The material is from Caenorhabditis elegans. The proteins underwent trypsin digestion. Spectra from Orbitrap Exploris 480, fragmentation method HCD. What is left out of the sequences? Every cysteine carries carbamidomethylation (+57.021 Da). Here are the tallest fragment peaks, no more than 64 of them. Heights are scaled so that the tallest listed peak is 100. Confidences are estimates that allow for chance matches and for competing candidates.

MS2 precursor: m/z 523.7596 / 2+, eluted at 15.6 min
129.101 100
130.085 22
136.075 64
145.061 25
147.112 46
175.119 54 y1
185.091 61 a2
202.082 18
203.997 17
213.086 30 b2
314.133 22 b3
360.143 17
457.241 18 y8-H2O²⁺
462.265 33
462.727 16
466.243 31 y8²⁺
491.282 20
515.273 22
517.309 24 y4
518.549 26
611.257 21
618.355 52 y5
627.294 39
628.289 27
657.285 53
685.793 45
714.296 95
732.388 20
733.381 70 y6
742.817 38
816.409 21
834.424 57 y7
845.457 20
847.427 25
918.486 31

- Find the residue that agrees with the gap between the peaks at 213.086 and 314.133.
  The spacing of 101.047 matches threonine (T), whose residue mass is 101.048.

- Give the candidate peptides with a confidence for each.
  DPTDTTQIR (prob. 99%)